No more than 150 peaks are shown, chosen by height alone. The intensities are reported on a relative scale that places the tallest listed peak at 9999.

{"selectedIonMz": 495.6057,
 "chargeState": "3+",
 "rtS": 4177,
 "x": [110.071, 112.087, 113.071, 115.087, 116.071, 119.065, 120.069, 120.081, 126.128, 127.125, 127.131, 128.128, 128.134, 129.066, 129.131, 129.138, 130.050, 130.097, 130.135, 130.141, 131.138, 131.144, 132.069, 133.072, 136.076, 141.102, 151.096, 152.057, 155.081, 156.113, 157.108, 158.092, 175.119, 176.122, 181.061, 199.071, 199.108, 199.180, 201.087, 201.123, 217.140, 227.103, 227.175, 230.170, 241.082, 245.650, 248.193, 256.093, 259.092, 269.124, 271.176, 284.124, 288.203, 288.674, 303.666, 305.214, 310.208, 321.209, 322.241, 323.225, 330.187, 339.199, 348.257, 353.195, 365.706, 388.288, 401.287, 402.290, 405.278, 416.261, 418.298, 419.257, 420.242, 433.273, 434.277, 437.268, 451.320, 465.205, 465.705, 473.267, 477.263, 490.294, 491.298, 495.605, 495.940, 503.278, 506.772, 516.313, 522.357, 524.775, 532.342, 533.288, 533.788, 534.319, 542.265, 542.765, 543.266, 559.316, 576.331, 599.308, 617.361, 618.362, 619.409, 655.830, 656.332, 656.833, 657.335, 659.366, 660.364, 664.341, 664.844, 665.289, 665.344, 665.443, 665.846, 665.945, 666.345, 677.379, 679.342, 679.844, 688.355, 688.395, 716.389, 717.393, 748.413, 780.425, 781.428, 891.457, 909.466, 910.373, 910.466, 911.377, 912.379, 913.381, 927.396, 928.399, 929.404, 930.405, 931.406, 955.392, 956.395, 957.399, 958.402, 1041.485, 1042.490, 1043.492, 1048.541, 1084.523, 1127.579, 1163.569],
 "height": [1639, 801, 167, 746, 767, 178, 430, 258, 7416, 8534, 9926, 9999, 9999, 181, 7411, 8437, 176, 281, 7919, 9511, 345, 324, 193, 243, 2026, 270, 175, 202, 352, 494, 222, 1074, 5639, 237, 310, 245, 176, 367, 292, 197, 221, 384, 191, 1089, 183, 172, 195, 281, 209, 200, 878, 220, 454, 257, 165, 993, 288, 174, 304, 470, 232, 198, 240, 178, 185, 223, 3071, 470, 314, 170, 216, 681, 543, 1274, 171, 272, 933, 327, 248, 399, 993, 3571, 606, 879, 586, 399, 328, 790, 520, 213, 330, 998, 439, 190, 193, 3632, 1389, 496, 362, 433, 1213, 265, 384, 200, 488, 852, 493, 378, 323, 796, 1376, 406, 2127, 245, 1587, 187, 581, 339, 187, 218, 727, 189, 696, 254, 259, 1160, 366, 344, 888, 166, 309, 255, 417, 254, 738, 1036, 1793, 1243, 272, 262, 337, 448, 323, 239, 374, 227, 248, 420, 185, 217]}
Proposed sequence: (+304.21)-DREYTDIIR
Confidence: 0.99
Formula: C58[13C]7H106N16[15N]2O21; Calculated monoisotopic mass: 1483.7955 Da; Mass error: -0.2 ppm; Bonds covered: 8 of 8; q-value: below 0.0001; From protein: Ubiquitin-conjugating enzyme E2 R1 (CDC34, P49427); Taxon: Homo sapiens; Residues the ladder does not order: none
Annotated peaks: 112.087 imm. R-NH3, 126.128 tag reporter, 127.125 tag reporter, 127.131 tag reporter, 128.128 tag reporter, 128.134 tag reporter, 129.131 tag reporter, 129.138 tag reporter, 130.135 tag reporter, 130.141 tag reporter, 131.138 tag reporter, 131.144 tag reporter, 136.076 imm. Y, 157.108 y1-H2O, 158.092 y1-NH3, 175.119 y1, 176.122 y1 13C, 271.176 y2-NH3, 288.203 y2, 288.674 b2(2+), 305.214 whole tag, 353.195 b3(2+), 401.287 y3, 402.290 y3 13C, 420.242 b1, 495.605 precursor(3+), 495.940 precursor(3+) 13C, 516.313 y4, 524.775 y8-NH3(2+), 533.288 y8(2+), 533.788 y8(2+) 13C, 542.765 b6(2+), 543.266 b6(2+) 13C, 559.316 b2-NH3, 599.308 b7(2+), 617.361 y5, 618.362 y5 13C, 688.355 b3-NH3, 780.425 y6, 781.428 y6 13C, 891.457 y7-H2O, 909.466 y7, 910.466 y7 13C, 1048.541 y8-NH3, 1084.523 b6
Further peaks fit a co-eluting peptide: (+304.21)-GDVTAEEAAGASPAK(+304.21) [z=4] - 451.320 y1, 477.263 b2, 522.357 y2, 576.331 b3, 619.409 y3, 677.379 b4, 748.413 b5

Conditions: The sample was sourced from Homo sapiens. Cardiomyocytes were lysed in SDS, reduced, alkylated, digested with trypsin, labelled with TMTpro, pooled and split into 20 high-pH fractions. FFPE heart tissue was digested label-free. Both were run on nanoLC C18 with Orbitrap Exploris 480 DDA. Protease for the digest: trypsin. MS instrument: Orbitrap Exploris 480 | fragmentation: HCD.